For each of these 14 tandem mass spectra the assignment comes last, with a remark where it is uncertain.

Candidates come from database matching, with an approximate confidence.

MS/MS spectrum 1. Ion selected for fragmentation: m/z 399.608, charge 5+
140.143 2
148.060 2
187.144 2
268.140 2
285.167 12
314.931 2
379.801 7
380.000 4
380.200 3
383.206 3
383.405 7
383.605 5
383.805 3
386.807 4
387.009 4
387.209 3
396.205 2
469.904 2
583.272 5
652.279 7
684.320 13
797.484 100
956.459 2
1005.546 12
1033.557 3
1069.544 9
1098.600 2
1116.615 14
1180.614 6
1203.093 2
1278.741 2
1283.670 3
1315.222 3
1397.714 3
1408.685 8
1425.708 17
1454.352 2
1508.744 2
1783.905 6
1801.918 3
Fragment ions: none made
Putative peptide: unknown
Observed mass: 1993.004 Da

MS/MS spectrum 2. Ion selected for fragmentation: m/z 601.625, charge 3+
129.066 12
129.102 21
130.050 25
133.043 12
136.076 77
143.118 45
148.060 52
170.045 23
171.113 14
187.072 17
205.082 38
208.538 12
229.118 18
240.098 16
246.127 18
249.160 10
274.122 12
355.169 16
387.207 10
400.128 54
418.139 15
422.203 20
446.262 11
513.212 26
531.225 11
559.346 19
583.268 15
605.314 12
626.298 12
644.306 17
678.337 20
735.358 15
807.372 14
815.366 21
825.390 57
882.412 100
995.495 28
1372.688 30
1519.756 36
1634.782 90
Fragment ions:
m/z 148.060: y1
m/z 205.082: y2
m/z 825.390: y7
m/z 882.412: y8
m/z 995.495: y9
m/z 418.139: b3
m/z 531.225: b4
m/z 644.306: b5
m/z 807.372: b6
m/z 130.050: y1-18
m/z 187.072: y2-18
m/z 240.098: b2-18
m/z 400.128: b3-18
m/z 513.212: b4-18
m/z 626.298: b5-18
m/z 143.118: internal LG-28
m/z 171.113: internal LG
m/z 246.127: internal C[Carbamidomethyl]I-28
m/z 274.122: internal C[Carbamidomethyl]I
m/z 387.207: internal C[Carbamidomethyl]IL
m/z 678.337: internal PRYGFG
m/z 133.043: imm C(cam)
m/z 136.076: imm Y
Putative peptide: EQC[Carbamidomethyl]ILYLGPRYGFGE isolated at M+1
Match confidence: secure
Modifications: carbamidomethylation on C3; Protein's organism: Homo sapiens; Observed mass: 1801.853 Da (M+1 peak)

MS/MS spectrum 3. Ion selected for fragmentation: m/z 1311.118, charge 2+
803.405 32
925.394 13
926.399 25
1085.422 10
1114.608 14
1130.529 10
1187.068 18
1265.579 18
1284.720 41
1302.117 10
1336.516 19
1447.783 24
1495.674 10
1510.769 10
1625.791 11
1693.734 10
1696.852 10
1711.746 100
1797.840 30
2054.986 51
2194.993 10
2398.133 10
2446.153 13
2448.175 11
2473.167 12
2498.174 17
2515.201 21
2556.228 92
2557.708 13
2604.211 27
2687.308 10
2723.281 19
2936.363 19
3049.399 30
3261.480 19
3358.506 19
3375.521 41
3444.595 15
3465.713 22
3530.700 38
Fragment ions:
m/z 925.394: y8
m/z 1085.422: y9
m/z 1114.608: b11
m/z 1284.720: b13
m/z 1447.783: b14
m/z 926.399: y8+i
Putative peptide: GDVTSVKDAKIAVYSC[Carbamidomethyl]PFDGM[Oxidation]ITE isolated at M+2
Match confidence: uncertain
Observed mass: 2620.221 Da (M+2 peak)

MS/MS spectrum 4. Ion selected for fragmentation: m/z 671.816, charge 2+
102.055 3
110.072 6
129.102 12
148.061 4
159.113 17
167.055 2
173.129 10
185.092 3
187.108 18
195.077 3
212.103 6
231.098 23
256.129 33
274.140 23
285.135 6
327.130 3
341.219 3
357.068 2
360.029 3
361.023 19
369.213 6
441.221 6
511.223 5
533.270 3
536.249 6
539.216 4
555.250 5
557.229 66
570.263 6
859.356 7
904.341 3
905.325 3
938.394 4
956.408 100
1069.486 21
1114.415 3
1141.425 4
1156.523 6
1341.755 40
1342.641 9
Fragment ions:
m/z 148.061: y1
m/z 441.221: y3
m/z 570.263: y4
m/z 859.356: y7
m/z 956.408: y8
m/z 1069.486: y9
m/z 1156.523: y10
m/z 187.108: b2
m/z 274.140: b3
m/z 938.394: y8-18
m/z 256.129: b3-18
m/z 369.213: b4-18
m/z 159.113: a2
m/z 185.092: internal PS
m/z 102.055: imm E
m/z 110.072: imm H
Putative peptide: SVSIPSSDEHRE
Match confidence: secure
Modifications: none; Protein's organism: Homo sapiens; Observed mass: 1341.617 Da

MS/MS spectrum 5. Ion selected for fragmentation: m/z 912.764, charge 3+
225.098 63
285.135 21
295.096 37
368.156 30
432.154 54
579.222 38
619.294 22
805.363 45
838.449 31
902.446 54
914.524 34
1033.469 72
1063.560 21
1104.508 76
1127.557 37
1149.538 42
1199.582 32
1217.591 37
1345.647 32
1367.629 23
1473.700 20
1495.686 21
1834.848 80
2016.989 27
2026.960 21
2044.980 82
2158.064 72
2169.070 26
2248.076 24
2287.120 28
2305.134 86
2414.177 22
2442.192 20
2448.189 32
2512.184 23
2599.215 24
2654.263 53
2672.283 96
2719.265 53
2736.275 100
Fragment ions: none made
Putative peptide: unassigned
Observed mass: 2735.270 Da

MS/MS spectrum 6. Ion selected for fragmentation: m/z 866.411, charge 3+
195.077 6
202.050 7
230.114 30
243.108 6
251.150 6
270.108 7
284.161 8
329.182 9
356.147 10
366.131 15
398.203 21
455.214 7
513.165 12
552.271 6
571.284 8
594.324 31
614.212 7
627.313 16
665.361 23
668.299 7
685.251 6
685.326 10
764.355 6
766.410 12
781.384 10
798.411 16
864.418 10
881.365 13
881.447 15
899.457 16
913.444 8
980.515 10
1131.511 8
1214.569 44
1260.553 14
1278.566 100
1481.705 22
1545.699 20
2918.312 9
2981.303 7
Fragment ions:
m/z 366.131: y2
m/z 513.165: y3
m/z 614.212: y4
m/z 685.251: y5
m/z 881.365: y7
m/z 1278.566: y11
m/z 230.114: b2
m/z 329.182: b3
m/z 571.284: b5
m/z 685.326: b6
m/z 798.411: b7
m/z 899.457: b8
m/z 1214.569: y11-64
m/z 1260.553: y11-18
m/z 668.299: b6-17
m/z 781.384: b7-17
m/z 881.447: b8-18
m/z 980.515: b9-18
m/z 243.108: internal NQ
m/z 270.108: internal PGD
m/z 398.203: internal PGDK
m/z 594.324: internal PGDKPV
Putative peptide: TQVNQNITVTGYPGDKPVATM[Oxidation]W[Dioxidation]E
Match confidence: probable
Modifications: oxidation on M21 and dioxidation on W22; Protein's organism: Staphylococcus aureus; Observed mass: 2596.211 Da

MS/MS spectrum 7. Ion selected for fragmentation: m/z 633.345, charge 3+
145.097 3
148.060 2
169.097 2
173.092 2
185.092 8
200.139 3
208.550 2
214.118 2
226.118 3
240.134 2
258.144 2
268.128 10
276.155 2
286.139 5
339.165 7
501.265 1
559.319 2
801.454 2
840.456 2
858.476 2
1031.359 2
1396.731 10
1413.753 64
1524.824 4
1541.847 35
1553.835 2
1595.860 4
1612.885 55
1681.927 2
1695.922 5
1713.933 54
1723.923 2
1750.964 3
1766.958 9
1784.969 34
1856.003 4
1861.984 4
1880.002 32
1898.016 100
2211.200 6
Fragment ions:
m/z 148.060: y1
m/z 276.155: y2
m/z 501.265: y4
m/z 1553.835: y13
m/z 1681.927: y14
m/z 258.144: y2-18
Putative peptide: SQKILQRSQAQQPQKE isolated at M+1
Match confidence: favoured
Observed mass: 1897.013 Da (M+1 peak)

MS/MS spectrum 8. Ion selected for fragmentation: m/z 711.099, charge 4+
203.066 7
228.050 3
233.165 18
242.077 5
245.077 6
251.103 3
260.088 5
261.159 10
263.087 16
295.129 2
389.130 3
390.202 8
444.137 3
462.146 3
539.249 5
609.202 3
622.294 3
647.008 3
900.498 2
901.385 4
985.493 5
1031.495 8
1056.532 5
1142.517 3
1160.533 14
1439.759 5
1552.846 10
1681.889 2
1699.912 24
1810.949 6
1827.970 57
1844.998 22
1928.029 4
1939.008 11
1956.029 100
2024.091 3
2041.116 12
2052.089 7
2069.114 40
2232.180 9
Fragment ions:
m/z 263.087: y2
m/z 609.202: y6
m/z 985.493: b9
m/z 1056.532: b10
m/z 1439.759: b13
m/z 1552.846: b14
m/z 1699.912: b15
m/z 1827.970: b16
m/z 1956.029: b17
m/z 2069.114: b18
m/z 2232.180: b19
m/z 245.077: y2-18
m/z 389.130: y4-18
m/z 1681.889: b15-18
m/z 1810.949: b16-17
m/z 1939.008: b17-17
m/z 2052.089: b18-17
m/z 1928.029: a17
m/z 2041.116: a18
m/z 203.066: internal SD
m/z 233.165: internal LF-28
m/z 242.077: internal SDG-18
m/z 251.103: internal YS
m/z 260.088: internal SDG
m/z 261.159: internal LF
Putative peptide: KNEKLEGDAALNRLFQQIYSDGSDE isolated at M+1
Match confidence: probable
Modifications: none; Protein's organism: Homo sapiens; Observed mass: 2840.367 Da (M+1 peak)

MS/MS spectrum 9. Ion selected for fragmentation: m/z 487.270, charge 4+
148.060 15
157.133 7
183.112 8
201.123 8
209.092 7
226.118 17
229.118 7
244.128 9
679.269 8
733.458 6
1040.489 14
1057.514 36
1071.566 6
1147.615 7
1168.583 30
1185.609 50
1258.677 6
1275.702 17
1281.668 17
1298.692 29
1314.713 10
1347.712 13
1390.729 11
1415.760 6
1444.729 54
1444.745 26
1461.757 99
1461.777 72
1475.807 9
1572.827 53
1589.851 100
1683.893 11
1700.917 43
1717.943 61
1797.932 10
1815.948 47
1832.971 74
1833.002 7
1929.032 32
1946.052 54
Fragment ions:
m/z 1057.514: y9
m/z 1185.609: y10
m/z 1298.692: y11
m/z 1461.757: y12
m/z 1589.851: y13
m/z 1717.943: y14
m/z 1832.971: y15
m/z 229.118: b2
m/z 1040.489: y9-17
m/z 1168.583: y10-17
m/z 1281.668: y11-17
m/z 1444.729: y12-17
m/z 1572.827: y13-17
m/z 1700.917: y14-17
m/z 1815.948: y15-17
m/z 201.123: a2
m/z 1946.052: precursor
m/z 244.128: internal DK
Putative peptide: LDKKYIKGYYRRAASN
Match confidence: probable
Modifications: none; Protein's organism: Homo sapiens; Observed mass: 1945.051 Da

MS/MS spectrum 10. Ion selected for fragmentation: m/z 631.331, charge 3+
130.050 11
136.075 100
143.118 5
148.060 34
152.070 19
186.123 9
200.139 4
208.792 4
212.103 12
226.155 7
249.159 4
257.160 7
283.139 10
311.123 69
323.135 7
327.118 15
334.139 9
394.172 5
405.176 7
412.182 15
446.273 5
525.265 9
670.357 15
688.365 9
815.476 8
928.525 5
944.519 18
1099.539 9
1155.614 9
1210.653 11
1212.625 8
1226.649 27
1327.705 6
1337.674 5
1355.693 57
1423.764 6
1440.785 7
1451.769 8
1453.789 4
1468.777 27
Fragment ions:
m/z 148.060: y1
m/z 311.123: y2
m/z 257.160: b3
m/z 815.476: b8
m/z 944.519: b9
m/z 1155.614: b11
m/z 1226.649: b12
m/z 1355.693: b13
m/z 1468.777: b14
m/z 130.050: y1-18
m/z 1337.674: b13-18
m/z 1327.705: a13
m/z 1440.785: a14
m/z 186.123: internal GK
m/z 212.103: internal PN
m/z 283.139: internal PNA
m/z 412.182: internal EPNA
m/z 446.273: internal KFGI
m/z 525.265: internal PNAEL
m/z 688.365: internal P[Oxidation]KFGIE
m/z 136.075: imm Y
Putative peptide: AGKP[Oxidation]KFGIEPNAELIYE
Match confidence: uncertain
Observed mass: 1890.971 Da

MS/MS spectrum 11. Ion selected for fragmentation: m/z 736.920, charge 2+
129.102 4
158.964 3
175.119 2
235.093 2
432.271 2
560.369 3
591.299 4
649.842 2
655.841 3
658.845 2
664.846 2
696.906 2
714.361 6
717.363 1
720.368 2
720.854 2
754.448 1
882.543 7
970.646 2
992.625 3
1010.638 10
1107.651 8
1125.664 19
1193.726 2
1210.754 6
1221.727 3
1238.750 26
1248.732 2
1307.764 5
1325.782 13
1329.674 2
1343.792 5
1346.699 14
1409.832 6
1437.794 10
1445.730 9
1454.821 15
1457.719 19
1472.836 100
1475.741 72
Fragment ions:
m/z 235.093: y2
m/z 591.299: y5
m/z 432.271: b3
m/z 560.369: b4
m/z 754.448: b5
m/z 882.543: b6
m/z 1010.638: b7
m/z 1125.664: b8
m/z 1238.750: b9
m/z 1325.782: b10
m/z 992.625: b7-18
m/z 1107.651: b8-18
m/z 1221.727: b9-17
m/z 1307.764: b10-18
m/z 1210.754: a9
m/z 1472.836: precursor
Putative peptide: FKRKH[Carbamidomethyl]KKDISE
Match confidence: favoured
Observed mass: 1471.825 Da

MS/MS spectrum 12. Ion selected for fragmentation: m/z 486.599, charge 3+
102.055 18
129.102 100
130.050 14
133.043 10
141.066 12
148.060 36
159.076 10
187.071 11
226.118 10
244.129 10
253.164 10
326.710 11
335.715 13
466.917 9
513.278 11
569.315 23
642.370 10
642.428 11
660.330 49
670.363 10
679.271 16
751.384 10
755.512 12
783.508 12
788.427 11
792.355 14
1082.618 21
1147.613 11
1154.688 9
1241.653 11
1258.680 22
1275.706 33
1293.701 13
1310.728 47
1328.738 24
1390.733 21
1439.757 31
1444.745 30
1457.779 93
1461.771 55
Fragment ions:
m/z 148.060: y1
m/z 660.330: y5
m/z 788.427: y6
m/z 569.315: b5
m/z 670.363: b6
m/z 1082.618: b9
m/z 1310.728: b11
m/z 130.050: y1-18
m/z 253.164: b2-17
m/z 1293.701: b11-17
m/z 642.370: a6
m/z 1457.779: precursor
m/z 513.278: internal QRID
m/z 102.055: imm E
Putative peptide: IRQGNTKQRIDE
Match confidence: probable
Modifications: none; Observed mass: 1456.775 Da

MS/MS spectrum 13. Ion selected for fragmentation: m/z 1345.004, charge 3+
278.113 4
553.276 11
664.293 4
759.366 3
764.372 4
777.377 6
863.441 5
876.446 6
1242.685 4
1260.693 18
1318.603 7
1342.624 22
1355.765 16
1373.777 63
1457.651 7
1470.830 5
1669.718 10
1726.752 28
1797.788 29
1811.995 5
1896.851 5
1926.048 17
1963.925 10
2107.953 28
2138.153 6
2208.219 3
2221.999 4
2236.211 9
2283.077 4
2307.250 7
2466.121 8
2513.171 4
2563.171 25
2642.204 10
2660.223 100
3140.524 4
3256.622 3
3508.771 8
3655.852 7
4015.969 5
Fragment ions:
m/z 1342.624: y11
m/z 1457.651: y12
m/z 1669.718: y14
m/z 1726.752: y15
m/z 1797.788: y16
m/z 1896.851: y17
m/z 2107.953: y19
m/z 2221.999: y20
m/z 2466.121: y22
m/z 2563.171: y23
m/z 2660.223: y24
m/z 3256.622: y29
m/z 664.293: b6
m/z 777.377: b7
m/z 876.446: b8
m/z 1260.693: b11
m/z 1373.777: b12
m/z 1470.830: b13
m/z 1811.995: b16
m/z 1926.048: b17
m/z 2236.211: b20
m/z 2307.250: b21
m/z 3508.771: b32
m/z 3655.852: b33
m/z 2642.204: y24-18
m/z 3140.524: y28-17
m/z 759.366: b7-18
m/z 1242.685: b11-18
m/z 1355.765: b12-18
m/z 2208.219: a20
m/z 278.113: internal SW[Trp->Kynurenin]
m/z 553.276: internal PPPFN
Putative peptide: SLSW[Trp->Kynurenin]ADLVQKKIPPPFNPNVAGPDDIRNFDTAFTEE
Match confidence: outside chance
Observed mass: 4031.990 Da

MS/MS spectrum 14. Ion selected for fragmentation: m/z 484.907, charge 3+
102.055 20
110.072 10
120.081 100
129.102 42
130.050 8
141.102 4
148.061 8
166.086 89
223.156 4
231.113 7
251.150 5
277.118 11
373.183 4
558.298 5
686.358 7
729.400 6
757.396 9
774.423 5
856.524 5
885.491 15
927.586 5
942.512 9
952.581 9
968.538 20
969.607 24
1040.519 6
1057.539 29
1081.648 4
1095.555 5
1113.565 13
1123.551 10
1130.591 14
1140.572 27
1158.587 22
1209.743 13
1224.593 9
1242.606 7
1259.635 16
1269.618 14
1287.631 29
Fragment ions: none made
Putative peptide: unidentified
Observed mass: 1451.699 Da

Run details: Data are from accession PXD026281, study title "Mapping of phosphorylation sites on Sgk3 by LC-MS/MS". Sample from Homo sapiens. The study maps phosphorylation sites on recombinant human Sgk3 kinase purified from two expression hosts, insect Sf9 cells and human HEK 293T cells, to check stimulation loop, turn motif and hydrophobic motif phosphorylation. Each purified protein was digested with GluC and analysed by LC-MS/MS. The sample: strain: HEK 293T cells (expression host); material: purified recombinant Sgk3 protein; extract: GluC digest. enzyme=Glu-C. The experiment used Q Exactive as its mass spectrometer. Charge deconvolution was applied to those fragments whose charge was readable.